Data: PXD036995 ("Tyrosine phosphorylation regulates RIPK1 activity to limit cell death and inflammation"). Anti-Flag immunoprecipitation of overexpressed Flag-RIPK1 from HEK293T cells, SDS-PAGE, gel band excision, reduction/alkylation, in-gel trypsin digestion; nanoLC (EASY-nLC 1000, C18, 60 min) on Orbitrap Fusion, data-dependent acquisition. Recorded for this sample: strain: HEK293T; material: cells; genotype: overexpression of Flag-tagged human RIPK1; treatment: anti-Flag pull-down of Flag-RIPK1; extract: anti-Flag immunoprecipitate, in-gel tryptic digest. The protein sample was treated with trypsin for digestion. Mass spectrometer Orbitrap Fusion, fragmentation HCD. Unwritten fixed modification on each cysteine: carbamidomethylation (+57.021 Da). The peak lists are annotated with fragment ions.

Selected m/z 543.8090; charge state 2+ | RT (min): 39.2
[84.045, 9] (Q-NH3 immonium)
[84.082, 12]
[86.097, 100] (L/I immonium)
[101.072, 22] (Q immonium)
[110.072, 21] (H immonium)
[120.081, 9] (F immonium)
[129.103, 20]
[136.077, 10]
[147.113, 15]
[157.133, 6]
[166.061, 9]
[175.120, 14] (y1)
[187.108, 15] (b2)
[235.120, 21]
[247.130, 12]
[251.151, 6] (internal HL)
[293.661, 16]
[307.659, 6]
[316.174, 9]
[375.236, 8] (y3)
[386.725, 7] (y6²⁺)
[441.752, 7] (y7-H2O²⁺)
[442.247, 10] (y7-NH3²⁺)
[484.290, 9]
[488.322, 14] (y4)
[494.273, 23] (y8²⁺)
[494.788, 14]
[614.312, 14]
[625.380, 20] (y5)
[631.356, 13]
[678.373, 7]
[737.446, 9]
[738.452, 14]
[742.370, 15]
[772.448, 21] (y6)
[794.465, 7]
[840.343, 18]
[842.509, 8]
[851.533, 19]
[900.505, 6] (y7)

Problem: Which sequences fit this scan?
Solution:
1. VSQFHLLSR - very high, 99%

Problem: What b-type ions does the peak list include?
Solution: b2.

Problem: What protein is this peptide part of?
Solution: tRNA wybutosine-synthesizing protein 4 (LCMT2, O60294), residues 386 to 394.

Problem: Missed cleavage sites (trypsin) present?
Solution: No site was missed.